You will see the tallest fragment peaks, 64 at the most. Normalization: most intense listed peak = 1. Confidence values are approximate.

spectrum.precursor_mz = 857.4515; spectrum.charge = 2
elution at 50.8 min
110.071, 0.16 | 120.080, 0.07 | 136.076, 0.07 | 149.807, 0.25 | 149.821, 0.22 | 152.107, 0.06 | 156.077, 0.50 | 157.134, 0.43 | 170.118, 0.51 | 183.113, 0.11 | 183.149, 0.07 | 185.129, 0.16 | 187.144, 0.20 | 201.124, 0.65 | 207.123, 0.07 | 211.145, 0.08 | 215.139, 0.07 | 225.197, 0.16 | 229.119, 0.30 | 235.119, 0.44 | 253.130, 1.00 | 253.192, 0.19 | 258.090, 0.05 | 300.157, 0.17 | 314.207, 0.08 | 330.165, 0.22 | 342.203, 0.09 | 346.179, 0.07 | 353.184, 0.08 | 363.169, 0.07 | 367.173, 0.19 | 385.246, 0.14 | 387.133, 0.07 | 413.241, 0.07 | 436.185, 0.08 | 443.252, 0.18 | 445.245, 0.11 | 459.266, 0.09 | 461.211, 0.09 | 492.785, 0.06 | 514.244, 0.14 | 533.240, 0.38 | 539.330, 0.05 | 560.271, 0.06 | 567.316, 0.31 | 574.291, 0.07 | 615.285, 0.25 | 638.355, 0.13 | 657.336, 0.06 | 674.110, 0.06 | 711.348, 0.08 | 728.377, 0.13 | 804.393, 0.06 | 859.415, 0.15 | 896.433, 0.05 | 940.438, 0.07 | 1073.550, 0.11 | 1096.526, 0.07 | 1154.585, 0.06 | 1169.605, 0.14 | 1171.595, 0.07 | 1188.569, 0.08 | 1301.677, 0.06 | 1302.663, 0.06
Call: ALDLLDK[hydroxyisobutyryl]MLTFNPH
Posterior probability: 90%
Next best: n/a
Chemical formula: C78H124N18O23S
Error: +4.5 ppm
Intensity explained: 48%
Bonds covered: 12 of 13
Specificity: one end was not made by the enzyme
Assignments: 110.071 immonium H; 120.080 immonium F; 156.077 y1; 157.134 a2; 185.129 b2; 235.119 y2-H2O; 253.130 y2; 300.157 b3; 342.203 int. LDL; 346.179 int. MLT; 363.169 int. TFN; 367.173 y3; 385.246 a4; 413.241 b4; 443.252 int. LDK[hydroxyisobutyryl]; 459.266 int. K[hydroxyisobutyryl]ML; 461.211 int. DK[hydroxyisobutyryl]M; 514.244 y4; 574.291 int. LDK[hydroxyisobutyryl]M; 615.285 y5; 711.348 y6-NH3; 728.377 y6; 859.415 y7; 1073.550 y8; 1188.569 y9; 1301.677 y10

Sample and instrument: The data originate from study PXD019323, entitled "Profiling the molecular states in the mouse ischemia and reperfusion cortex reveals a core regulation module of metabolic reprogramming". Source species: Mus musculus. The peptides result from digestion with trypsin. The instrument was Q Exactive Plus, and the fragmentation method was HCD.